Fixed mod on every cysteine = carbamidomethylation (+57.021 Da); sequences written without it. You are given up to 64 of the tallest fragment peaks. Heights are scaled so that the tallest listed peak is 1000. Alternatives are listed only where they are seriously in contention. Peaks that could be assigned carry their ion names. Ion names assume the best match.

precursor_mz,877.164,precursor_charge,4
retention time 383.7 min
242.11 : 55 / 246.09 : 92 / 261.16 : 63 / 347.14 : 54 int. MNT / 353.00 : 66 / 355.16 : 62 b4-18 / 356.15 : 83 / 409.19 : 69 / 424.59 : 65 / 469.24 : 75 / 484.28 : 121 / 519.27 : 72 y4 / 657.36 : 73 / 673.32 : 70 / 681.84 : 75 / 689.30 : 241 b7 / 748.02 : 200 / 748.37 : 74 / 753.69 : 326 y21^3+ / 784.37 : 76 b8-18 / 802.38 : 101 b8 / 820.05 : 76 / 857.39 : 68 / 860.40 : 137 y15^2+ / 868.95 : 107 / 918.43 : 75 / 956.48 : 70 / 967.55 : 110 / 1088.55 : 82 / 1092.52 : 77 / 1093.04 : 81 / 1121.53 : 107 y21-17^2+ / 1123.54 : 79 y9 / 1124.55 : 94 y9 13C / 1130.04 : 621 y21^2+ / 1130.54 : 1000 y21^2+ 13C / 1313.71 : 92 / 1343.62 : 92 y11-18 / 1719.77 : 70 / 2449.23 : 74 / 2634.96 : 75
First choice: AATECGVIVMNTPGGNTLSAAEHTCTLMVCLAR, weak, 60% / another sequence or form, weak, 40%
Neutral mass: 3504.627 Da

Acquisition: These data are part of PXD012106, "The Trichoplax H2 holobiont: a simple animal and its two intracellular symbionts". Sample species: Trichoplax sp. H2. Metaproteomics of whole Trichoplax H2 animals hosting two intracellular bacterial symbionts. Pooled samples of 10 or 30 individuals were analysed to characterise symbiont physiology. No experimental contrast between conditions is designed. Sample conditions: material: whole animals. The protease here was trypsin. Spectra were acquired by HCD fragmentation; the instrument was Q Exactive.